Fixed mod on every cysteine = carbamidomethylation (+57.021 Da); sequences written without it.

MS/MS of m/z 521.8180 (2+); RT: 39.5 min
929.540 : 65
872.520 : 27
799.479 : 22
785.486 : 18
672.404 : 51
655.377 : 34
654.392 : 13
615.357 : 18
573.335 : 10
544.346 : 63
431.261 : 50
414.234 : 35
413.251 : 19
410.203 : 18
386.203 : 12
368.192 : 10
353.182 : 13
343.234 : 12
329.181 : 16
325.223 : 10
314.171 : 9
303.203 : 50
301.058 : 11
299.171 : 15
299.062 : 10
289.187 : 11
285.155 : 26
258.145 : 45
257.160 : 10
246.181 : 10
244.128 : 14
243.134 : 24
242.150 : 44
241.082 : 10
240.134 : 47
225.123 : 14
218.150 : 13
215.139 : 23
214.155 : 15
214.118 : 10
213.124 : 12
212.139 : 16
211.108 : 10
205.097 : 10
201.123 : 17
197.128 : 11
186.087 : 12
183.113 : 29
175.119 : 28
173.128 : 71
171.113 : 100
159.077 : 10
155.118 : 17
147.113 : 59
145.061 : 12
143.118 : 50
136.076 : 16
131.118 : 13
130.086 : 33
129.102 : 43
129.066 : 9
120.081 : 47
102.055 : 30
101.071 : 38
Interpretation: LGSLQIQGVK
Match probability: 0.99
Modified residues: none
Calculated monoisotopic mass: 1041.6182 Da
Mass error: +3.1 ppm
Intensity explained: 68%
Backbone bonds with an ion: 9 of 9
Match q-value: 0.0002
Assignments: 171.113: b2, 173.128: internal-SL-CO, 929.540: y9, 544.346: y5, 147.113: y1, 672.404: y6, 143.118: a2, 303.203: y3, 431.261: y4, 240.134: b3-H2O, 258.145: b3, 242.150: internal-LQ, 129.102: y1-H2O, 101.071: imm Q, 414.234: y4-NH3, 655.377: y6-NH3, 130.086: y1-NH3, 183.113: internal-SL-H2O, 872.520: y8, 285.155: internal-QGV, 413.251: y4-H2O, 785.486: y7, 201.123: internal-SL, 329.181: internal-SLQ, 299.171: internal-IQG, 214.155: internal-LQ-CO, 186.087: internal-QG, 386.203: internal-GSLQ, 145.061: internal-GS, 246.181: y2

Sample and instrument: Source organism: Synechococcus elongatus PCC 7942 = FACHB-805. Sample conditions: strain: PCC 7942; material: isolated thylakoid membranes; genotype: wild type; medium: BG11; treatment: growth light (40 µmol photons m-2 s-1); time: 14 days. The proteins were cleaved with trypsin. The data come from Q Exactive.